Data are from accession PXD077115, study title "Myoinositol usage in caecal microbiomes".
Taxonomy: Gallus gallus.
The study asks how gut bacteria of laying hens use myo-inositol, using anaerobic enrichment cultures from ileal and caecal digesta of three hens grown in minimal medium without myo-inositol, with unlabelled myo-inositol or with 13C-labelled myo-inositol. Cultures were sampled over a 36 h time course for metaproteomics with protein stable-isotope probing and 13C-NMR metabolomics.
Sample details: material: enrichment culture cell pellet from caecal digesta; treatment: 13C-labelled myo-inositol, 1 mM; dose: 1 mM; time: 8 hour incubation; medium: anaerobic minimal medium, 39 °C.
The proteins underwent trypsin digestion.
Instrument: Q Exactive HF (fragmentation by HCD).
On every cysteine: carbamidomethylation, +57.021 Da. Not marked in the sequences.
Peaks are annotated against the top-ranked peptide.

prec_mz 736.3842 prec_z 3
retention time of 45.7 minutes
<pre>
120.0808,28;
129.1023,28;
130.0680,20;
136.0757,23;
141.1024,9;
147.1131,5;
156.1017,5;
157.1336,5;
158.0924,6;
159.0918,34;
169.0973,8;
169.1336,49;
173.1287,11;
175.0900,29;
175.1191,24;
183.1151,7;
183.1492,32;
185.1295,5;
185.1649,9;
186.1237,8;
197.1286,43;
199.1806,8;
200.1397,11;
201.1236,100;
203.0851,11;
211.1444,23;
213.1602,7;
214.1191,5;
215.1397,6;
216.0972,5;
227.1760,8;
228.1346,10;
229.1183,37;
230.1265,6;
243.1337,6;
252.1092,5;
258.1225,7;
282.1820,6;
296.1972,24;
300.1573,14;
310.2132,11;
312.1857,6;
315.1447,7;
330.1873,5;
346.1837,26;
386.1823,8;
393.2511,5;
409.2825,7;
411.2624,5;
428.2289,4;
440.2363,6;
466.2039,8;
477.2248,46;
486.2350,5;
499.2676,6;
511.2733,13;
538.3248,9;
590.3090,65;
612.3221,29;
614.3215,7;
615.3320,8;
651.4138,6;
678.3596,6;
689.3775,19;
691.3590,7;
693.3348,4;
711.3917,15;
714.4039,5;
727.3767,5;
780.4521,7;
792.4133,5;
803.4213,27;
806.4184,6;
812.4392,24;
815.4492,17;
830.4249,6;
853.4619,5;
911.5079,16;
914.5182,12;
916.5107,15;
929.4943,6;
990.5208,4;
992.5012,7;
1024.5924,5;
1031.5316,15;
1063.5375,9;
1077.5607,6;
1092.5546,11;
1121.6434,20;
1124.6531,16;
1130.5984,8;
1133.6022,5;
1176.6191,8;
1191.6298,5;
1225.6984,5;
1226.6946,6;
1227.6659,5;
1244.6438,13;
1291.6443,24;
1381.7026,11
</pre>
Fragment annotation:
158.0924,y1-NH3
159.0918,imm. W
175.1191,y1
201.1236,a2
229.1183,b2
300.1573,b3
346.1837,y4
386.1823,int AWQ
428.2289,int WQL
466.2039,int HNVD
477.2248,y5
486.2350,b4
499.2676,int IAWQ
590.3090,y6
689.3775,y7
691.3590,y13^2
727.3767,b6
803.4213,y8
916.5107,y9
1031.5316,y10
1130.5984,y11
1176.6191,b10
1244.6438,y12
1291.6443,b11
1381.7026,y13
Possible sequences:
#1 DIAWQLVHNVDINVIMGGGR (prob. 0.99)
Modifications: none
Calculated monoisotopic mass: 2206.1317 Da
Share of listed intensity explained: 39%
Order taken from the database: D1-I2, Q5-L6